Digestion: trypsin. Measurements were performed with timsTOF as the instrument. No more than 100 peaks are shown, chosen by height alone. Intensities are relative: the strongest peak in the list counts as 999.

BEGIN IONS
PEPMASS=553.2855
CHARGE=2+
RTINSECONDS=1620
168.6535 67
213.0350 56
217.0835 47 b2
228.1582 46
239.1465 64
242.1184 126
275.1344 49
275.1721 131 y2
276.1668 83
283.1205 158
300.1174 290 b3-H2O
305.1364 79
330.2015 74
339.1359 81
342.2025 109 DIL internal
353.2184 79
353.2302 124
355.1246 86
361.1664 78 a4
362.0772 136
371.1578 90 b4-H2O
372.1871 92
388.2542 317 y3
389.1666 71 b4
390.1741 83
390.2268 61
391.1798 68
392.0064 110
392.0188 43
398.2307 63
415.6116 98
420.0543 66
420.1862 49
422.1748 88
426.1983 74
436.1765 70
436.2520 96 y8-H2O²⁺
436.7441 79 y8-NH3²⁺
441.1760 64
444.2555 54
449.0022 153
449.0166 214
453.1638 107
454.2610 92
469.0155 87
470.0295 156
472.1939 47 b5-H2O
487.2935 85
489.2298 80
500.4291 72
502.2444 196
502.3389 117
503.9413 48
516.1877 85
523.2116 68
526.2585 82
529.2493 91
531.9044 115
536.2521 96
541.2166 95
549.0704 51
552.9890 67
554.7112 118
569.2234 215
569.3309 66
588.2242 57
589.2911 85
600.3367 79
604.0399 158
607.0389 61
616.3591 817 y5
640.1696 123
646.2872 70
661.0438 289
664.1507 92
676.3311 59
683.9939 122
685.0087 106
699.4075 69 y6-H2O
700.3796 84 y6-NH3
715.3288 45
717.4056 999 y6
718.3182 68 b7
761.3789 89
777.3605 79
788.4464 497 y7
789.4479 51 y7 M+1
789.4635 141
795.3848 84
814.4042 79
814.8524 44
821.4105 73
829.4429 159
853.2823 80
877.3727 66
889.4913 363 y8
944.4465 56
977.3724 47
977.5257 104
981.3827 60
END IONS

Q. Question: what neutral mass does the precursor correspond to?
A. Multiplying (m/z − 1.00728) by 2 gives a neutral mass of 1104.556 Da.

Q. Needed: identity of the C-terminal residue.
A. K = lysine.

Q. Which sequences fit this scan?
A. ESTATDILQK - high

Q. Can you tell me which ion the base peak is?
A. The signal at m/z 717.4056 corresponds to y6, namely the last 6 residues (TDILQK), charge 1+.

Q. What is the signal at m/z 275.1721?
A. m/z 275.1721 is identified as y2, representing the last 2 residues (QK), charge 1+.